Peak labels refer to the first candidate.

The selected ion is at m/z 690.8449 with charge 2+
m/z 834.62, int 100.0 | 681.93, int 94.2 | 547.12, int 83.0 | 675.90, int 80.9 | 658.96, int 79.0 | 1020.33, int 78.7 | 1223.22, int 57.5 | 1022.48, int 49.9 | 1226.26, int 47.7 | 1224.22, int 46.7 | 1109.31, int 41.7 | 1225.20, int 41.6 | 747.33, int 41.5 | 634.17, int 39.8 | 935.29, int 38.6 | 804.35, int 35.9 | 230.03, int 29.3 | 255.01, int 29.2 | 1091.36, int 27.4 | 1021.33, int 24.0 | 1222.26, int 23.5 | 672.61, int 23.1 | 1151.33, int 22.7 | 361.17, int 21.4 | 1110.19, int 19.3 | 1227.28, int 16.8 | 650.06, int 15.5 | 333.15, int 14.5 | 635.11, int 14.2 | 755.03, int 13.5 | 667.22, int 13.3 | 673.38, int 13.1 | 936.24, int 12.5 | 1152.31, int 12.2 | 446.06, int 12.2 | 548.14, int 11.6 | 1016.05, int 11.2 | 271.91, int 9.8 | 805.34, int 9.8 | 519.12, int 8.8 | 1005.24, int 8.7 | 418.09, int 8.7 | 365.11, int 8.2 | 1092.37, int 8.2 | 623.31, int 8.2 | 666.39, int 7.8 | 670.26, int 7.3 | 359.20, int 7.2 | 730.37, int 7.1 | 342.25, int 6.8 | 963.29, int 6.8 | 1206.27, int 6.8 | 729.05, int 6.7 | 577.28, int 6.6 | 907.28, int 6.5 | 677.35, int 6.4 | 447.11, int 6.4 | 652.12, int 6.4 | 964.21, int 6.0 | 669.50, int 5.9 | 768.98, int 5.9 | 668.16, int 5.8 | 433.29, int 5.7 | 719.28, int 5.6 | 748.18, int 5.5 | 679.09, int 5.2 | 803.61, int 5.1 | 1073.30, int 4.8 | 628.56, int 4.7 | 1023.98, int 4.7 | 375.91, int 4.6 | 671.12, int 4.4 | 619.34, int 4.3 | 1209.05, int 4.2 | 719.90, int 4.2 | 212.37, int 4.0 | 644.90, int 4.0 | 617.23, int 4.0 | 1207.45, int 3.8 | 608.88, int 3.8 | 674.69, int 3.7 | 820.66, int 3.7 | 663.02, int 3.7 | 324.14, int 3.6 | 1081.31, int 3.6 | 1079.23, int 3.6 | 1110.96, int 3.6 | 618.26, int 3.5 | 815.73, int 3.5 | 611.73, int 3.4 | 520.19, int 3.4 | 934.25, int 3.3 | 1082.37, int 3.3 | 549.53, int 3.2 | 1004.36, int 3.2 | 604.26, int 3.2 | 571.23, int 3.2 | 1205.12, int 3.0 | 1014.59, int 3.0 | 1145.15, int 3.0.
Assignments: 271.91 is y2 +PR; 359.20 is y3 +S; 446.06 is y4 +S; 577.28 is y5 +M; 747.33 is y7 +LG; 834.62 is y8 +S; 963.29 is y9 +E; 1020.33 is y10 +G; 361.17 is b1 +(tmt)-M; 418.09 is b2 +G; 547.12 is b3 +E; 804.35 is b6 +SLG; 935.29 is b7 +M; 1022.48 is b8 +S; 1109.31 is b9 +S; 255.01 is y2-NH3; 1004.36 is b8-H2O; 1091.36 is b9-H2O; 333.15 is a1; 519.12 is a3; 634.17 is y6 or b4; 681.93 is precursor-H2O++; 548.14 is b3 M+1; 748.18 is y7 M+1; 805.34 is b6 M+1; 936.24 is b7 M+1; 1021.33 is y10 M+1; 1092.37 is b9-H2O M+1; 1110.19 is b9 M+1
Shortlist:
* (tmt)-MGESLGMSSPR | 99%
Monoisotopic mass: 1379.6740 Da; Precursor mass error: +0.9 ppm; Bond coverage: 8 of 10; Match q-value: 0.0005; Protein match: Immunoglobulin-like domain-containing receptor 2 (Ildr2, B5TVM2); Residues: 81-91

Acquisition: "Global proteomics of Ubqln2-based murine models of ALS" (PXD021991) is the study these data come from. Organisms in this study: Homo sapiens and Mus musculus. Urea lysis, reduction/alkylation, methanol-chloroform precipitation, LysC/trypsin digestion, TMT10-plex labelling, basic-pH reversed-phase fractionation (12 fractions), nanoLC C18 with SPS-MS3 on an Orbitrap Fusion. Sample conditions: material: hippocampus; tmt channels: Ubqln2 knockout and wild type littermates mixed; method: TMT10-plex SPS-MS3, Orbitrap Fusion; fraction: 6. Digest: trypsin. Fragmentation was carried out by CID. Low-resolution MS/MS; allow 0.5 m/z on fragment masses.